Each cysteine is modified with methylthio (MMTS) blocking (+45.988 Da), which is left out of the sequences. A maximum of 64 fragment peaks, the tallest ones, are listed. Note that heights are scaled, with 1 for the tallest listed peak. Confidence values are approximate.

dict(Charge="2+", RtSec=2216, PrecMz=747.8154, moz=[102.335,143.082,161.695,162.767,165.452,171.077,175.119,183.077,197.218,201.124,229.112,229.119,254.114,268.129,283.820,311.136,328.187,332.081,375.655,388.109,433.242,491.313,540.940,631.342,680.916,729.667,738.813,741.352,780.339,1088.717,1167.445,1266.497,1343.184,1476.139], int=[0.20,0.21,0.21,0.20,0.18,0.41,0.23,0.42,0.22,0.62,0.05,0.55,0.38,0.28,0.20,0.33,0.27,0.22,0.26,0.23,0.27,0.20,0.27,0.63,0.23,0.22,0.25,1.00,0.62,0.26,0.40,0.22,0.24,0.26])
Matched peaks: 433.242 (y5); 631.342 (y7); 780.339 (y8); 1167.445 (y11); 229.119 (b2); 328.187 (b3); 201.124 (a2); 738.813 (prec-H2O²⁺); 388.109 (int. CTH)
Ranked matches:
1. EVVCTHCPTGTAGK [0.90]
PTMs: only the fixed ones
Monoisotopic mass: 1493.6135 Da
Matched intensity: 36%
Cleavages seen: 5 of 13
Neutral mass: 1493.616 Da
Stretches of unproven order: E1-V2, C4-H6, P8-T9, G10-K14

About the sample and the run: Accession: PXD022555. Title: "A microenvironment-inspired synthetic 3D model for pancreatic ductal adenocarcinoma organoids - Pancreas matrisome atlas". Species of origin: Mus musculus. Peptides were produced with trypsin as the protease. Analysis was carried out on Q Exactive HF-X.